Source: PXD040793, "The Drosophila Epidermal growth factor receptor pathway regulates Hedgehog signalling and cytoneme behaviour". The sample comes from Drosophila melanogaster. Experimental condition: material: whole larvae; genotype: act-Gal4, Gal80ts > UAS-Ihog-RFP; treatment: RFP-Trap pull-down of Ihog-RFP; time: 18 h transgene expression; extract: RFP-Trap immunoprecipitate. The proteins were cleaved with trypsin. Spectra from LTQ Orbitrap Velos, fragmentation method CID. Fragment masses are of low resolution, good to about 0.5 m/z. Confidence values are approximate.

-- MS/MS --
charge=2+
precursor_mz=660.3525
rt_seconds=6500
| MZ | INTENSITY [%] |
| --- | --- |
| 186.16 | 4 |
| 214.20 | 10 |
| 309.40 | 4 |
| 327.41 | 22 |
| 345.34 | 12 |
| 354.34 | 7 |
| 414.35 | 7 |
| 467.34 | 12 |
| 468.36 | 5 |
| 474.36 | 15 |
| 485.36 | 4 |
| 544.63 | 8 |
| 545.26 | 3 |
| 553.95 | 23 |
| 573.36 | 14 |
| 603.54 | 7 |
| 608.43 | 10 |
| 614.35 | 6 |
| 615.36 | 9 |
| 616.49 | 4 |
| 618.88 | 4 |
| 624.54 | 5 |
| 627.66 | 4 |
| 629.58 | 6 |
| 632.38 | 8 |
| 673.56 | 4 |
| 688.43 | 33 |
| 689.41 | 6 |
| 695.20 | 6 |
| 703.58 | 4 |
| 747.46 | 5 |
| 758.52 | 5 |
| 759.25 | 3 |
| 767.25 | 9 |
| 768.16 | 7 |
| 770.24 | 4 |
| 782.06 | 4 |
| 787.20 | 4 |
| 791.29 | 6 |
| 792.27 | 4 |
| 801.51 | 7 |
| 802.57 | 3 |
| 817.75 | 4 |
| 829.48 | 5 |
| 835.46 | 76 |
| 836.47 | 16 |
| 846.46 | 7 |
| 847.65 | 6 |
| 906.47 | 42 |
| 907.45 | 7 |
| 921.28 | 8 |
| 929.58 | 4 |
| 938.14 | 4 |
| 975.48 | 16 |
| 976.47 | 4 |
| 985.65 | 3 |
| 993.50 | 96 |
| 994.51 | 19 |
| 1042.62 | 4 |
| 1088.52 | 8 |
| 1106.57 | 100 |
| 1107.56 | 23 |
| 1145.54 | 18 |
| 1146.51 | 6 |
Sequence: NVLSAFDVEGIR
P(correct): 99%
Modifications: none; Molecular formula: C58H94N16O19; Calculated monoisotopic mass: 1318.6881 Da; Precursor error: +1.8 ppm; Intensity explained: 77%; Protein: Alpha-mannosidase (LManII, Q8IPB7); Protein's organism: Drosophila melanogaster; Measured neutral mass: 1318.690 Da
Peaks accounted for: 345.34: y3 | 474.36: y4 | 573.36: y5 | 688.43: y6 | 835.46: y7 | 906.47: y8 | 993.50: y9 | 1106.57: y10 | 553.95: y10^2+ | 603.54: y11^2+ | 214.20: b2 | 414.35: b4 | 485.36: b5 | 632.38: b6 | 747.46: b7 | 846.46: b8 | 975.48: b9 | 1145.54: b11 | 1088.52: y10-H2O | 467.34: b5-H2O | 614.35: b6-H2O | 615.36: b6-NH3 | 829.48: b8-NH3 | 186.16: a2 | 616.49: b6-NH3 isotope | 689.41: y6 isotope | 836.47: y7 isotope | 907.45: y8 isotope | 994.51: y9 isotope | 1107.56: y10 isotope | 1146.51: b11 isotope